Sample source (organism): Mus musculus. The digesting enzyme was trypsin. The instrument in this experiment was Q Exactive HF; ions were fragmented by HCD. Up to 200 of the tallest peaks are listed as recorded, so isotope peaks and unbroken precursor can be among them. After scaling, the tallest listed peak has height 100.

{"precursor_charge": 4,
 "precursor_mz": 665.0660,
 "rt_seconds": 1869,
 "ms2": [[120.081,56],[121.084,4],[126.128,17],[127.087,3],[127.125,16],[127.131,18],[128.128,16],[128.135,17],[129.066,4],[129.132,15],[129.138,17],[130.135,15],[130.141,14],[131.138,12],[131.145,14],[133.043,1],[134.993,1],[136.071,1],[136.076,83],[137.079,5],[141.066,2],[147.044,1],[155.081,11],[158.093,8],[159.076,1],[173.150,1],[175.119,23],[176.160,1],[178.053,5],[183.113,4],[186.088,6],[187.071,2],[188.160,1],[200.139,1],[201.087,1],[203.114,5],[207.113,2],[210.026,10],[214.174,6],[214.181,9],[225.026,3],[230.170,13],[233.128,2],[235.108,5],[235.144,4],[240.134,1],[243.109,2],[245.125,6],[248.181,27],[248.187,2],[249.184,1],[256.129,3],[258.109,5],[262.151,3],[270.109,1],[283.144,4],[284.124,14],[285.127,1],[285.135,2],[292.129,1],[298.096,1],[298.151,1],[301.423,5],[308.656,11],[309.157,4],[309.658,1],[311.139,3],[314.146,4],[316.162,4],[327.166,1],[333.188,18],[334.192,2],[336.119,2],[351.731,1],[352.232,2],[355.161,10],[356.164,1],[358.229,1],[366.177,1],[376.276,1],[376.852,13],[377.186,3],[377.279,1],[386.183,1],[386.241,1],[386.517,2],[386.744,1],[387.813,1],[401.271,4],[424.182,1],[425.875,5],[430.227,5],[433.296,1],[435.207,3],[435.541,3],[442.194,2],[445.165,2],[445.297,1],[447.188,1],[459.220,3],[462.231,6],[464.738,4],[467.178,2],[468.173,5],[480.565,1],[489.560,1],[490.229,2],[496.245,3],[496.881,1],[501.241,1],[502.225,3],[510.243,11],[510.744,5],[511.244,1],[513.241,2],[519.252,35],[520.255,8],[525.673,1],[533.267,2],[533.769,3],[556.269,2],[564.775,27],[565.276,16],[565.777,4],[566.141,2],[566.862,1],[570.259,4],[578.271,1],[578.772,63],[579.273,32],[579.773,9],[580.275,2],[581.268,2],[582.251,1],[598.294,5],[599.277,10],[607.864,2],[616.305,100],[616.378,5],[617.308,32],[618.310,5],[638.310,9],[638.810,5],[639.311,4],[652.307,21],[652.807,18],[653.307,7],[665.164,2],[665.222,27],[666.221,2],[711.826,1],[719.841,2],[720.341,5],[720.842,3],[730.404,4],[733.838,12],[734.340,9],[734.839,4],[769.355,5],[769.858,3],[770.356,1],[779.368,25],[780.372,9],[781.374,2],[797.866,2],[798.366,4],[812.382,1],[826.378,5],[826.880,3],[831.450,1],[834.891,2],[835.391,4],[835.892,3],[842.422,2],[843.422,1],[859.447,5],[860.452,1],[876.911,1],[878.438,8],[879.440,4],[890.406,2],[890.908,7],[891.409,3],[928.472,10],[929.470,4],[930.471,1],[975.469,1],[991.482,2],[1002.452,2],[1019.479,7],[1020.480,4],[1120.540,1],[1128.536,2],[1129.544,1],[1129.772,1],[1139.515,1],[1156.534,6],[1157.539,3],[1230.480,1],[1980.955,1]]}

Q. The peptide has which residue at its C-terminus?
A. That is arginine (R).

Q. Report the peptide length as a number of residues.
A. Length: 21 residues.

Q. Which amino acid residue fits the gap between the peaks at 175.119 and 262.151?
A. A difference of 87.032 is observed; it matches serine (S), residue mass 87.032.

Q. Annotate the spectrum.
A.
ion	m/z
y1+	175.12
y2+	262.15
y3+	333.19
y4+	462.23
y5+	519.25
y6+	616.31
y6++	308.66
y7+	779.37
y8+	878.44
y11+	1120.54
b4+	730.40
b5+	859.45
b5++	430.23
b6+	1019.48
b6++	510.24
b7+	1156.53
b7++	578.77
b7+++	386.18
b8++	652.31
b8+++	435.21
b9++	733.84
b9+++	489.56
b10++	769.36
b10+++	513.24
b11++	797.87
b12++	826.38
b13++	890.41
y1-NH3+	158.09
y2-NH3+	245.13
y3-NH3+	316.16
y5-H2O+	501.24
y5-NH3+	502.23
y6-H2O+	598.29
y6-NH3+	599.28
b5-NH3+	842.42
b6-NH3+	1002.45
b7-NH3+	1139.52
b7-NH3++	570.26
a5+	831.45
a6+	991.48
a7+	1128.54
int. PG-CO	127.09
int. AG	129.07
int. AS-H2O	141.07
int. PG	155.08
int. AS	159.08
int. GQ	186.09
int. GE	187.07
int. EA	201.09
int. YA-CO	207.11
int. YA	235.11
int. GGQ	243.11
int. GEA	258.11
int. FY-CO	283.14
int. PGE	284.12
int. HF	285.14
int. YAG	292.13
int. C[+57.0215]H	298.10
int. FY	311.14
int. AGGQ	314.15
int. PGEA	355.16
int. PGEAS	442.19
int. C[+57.0215]HF	445.17
int. YPGE	447.19
F immonium	120.08
C(cam) immonium	133.04
Y immonium	136.08
tag ion	230.17
tag reporter	126.13
tag reporter	127.13
tag reporter	127.13
tag reporter	128.13
tag reporter	128.14
tag reporter	129.13
tag reporter	129.14
tag reporter	130.14
tag reporter	130.14
tag reporter	131.14
tag reporter	131.15
F immonium isotope	121.08
Y immonium isotope	137.08
int. PGE isotope	285.13
y6++ isotope	309.16
y6++ 2nd isotope	309.66
y3+ isotope	334.19
int. PGEA isotope	356.16
b7+++ isotope	386.52
b8+++ isotope	435.54
b6++ isotope	510.74
b6++ 2nd isotope	511.24
y5+ isotope	520.26
b7++ isotope	579.27
b7++ 2nd isotope	579.77
b7++ 3rd isotope	580.28
y6+ isotope	617.31
y6+ 2nd isotope	618.31
b8++ isotope	652.81
b8++ 2nd isotope	653.31
b9++ isotope	734.34
b9++ 2nd isotope	734.84
b10++ isotope	769.86
b10++ 2nd isotope	770.36
y7+ isotope	780.37
y7+ 2nd isotope	781.37
b12++ isotope	826.88
b5-NH3+ isotope	843.42
b5+ isotope	860.45
y8+ isotope	879.44
b6+ isotope	1020.48
a7+ isotope	1129.54
b7+ isotope	1157.54

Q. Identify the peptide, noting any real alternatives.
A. [+229.1629]-TRENEC[+57.0215]HFYAGGQVYPGEASR 0.99

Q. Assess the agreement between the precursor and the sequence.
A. Calculated m/z: 665.0646; error: +2.2 ppm.

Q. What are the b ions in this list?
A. b4, b5, b6, b7, b8, b9, b10, b11, b12 and b13.